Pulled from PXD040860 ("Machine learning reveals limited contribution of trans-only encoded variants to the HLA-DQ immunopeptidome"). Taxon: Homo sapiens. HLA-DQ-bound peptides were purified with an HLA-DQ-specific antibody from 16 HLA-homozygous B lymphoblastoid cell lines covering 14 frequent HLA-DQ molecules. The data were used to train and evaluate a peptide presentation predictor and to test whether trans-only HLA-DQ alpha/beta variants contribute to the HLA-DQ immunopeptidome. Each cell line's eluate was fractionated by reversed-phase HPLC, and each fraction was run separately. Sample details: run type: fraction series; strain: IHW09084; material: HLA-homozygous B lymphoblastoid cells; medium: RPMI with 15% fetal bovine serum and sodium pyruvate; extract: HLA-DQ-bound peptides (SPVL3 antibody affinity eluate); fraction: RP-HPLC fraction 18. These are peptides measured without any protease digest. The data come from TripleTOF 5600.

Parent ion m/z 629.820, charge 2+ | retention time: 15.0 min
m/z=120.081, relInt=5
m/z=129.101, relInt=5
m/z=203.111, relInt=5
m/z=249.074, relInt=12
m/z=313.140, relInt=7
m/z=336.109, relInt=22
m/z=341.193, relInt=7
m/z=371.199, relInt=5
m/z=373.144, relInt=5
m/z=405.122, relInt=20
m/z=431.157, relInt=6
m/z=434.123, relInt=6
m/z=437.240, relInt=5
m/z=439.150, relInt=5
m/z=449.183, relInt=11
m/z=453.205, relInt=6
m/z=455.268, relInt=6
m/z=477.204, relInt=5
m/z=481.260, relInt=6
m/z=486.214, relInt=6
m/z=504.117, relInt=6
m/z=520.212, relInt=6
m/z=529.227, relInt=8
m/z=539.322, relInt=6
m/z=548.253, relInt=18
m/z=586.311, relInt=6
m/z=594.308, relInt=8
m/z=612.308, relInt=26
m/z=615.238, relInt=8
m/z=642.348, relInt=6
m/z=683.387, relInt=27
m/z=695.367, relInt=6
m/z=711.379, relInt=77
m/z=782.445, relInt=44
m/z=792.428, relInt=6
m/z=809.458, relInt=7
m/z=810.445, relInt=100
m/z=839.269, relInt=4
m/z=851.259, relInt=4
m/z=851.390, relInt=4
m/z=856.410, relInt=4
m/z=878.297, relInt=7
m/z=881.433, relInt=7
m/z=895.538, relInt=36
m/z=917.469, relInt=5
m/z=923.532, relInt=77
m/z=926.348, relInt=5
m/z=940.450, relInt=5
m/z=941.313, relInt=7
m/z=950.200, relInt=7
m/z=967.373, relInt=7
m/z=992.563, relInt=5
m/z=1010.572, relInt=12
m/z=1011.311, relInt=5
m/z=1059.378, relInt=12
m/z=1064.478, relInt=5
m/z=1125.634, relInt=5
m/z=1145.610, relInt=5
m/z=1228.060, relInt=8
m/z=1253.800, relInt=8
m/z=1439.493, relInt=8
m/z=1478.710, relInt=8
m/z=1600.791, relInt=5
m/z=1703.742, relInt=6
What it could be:
1) [+42.0106]-ATRSPGVVISDD - 0.99
Theoretical neutral mass: 1257.6201 Da; Intensity explained: 57%; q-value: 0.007; Protein match: Hypoxanthine-guanine phosphoribosyltransferase (HPRT1, P00492); Location: 2-13; Species: Homo sapiens; Observed mass: 1257.625 Da; Order taken from the database: A1-R3, S4-G6
Fragment annotation: [(249.074, "y2"), (336.109, "y3"), (341.193, "internal-RSP"), (371.199, "b3"), (449.183, "y4"), (548.253, "y5"), (594.308, "b6-H2O"), (612.308, "b6"), (683.387, "a7"), (711.379, "b7"), (792.428, "b8-H2O"), (810.445, "b8"), (895.538, "a9"), (923.532, "b9"), (992.563, "b10-H2O"), (1010.572, "b10")]